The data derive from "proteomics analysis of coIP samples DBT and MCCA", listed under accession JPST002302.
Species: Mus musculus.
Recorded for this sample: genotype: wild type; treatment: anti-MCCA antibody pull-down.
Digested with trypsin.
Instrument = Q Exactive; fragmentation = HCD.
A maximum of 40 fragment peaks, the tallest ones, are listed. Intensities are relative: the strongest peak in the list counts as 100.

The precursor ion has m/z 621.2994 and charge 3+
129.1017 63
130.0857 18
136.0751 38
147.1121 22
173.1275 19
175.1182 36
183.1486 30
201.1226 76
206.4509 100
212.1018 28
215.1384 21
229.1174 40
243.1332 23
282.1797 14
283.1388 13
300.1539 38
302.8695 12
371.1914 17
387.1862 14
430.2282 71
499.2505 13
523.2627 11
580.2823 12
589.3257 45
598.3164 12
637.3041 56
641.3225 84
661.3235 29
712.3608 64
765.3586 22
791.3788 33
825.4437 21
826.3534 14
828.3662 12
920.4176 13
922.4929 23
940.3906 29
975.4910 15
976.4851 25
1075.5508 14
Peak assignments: 147.11 = y1 +K; 430.23 = y4 +PAD; 641.32 = y6 +PN; 712.36 = y7 +A; 825.44 = y8 +L; 922.49 = y9 +P; 826.35 = b7; 940.39 = b8 +N; 765.36 = b14²⁺; 129.10 = y1-H2O; 130.09 = y1-NH3; 1075.55 = y11-H2O; 282.18 = int. PLA; 283.14 = int. APN
Candidate: C[Carbamidomethyl]KEGFFGNPLAPNPADK (confidence 0.99)
Molecular formula: C83H124N22O25S; Intensity explained: 38%; Bond coverage: 8 of 16; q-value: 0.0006; Observed mass: 1860.876 Da; Order not fixed by the main ion series: C1-G7, P12-N13, A15-D16
Probably mixed in: LEQQVDDLEGSLEQEK (3+), giving 243.13 = b2; 371.19 = b3; 499.25 = b4; 598.32 = b5; 828.37 = b7